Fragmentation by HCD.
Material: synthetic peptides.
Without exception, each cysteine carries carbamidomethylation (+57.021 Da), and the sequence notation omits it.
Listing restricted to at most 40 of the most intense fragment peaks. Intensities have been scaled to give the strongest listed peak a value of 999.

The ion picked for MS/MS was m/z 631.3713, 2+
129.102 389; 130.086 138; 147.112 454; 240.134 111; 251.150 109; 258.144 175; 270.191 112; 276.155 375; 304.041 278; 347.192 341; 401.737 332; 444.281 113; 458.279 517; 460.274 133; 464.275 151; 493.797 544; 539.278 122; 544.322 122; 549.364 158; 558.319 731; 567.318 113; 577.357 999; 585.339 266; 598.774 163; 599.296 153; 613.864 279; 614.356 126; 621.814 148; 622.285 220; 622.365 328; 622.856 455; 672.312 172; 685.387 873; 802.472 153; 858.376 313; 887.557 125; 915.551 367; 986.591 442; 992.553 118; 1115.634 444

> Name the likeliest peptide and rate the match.
  LRGHLPGALAEK (confidence 99%)

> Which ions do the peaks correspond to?
129.102 = y1-H2O+; 130.086 = y1-NH3+; 147.112 = y1+; 251.150 = int(HL); 258.144 = y2-H2O+; 270.191 = b2+; 276.155 = y2+; 347.192 = y3+; 401.737 = b8++; 458.279 = b9++; 460.274 = y4+; 464.275 = b4+; 493.797 = b10++; 539.278 = int(PGALAE); 549.364 = a5+; 558.319 = b11++; 577.357 = b5+; 622.365 = p-H2O++; 622.856 = p-NH3++; 685.387 = y7+; 802.472 = b8+; 887.557 = a9+; 915.551 = b9+; 986.591 = b10+; 992.553 = y10+; 1115.634 = b11+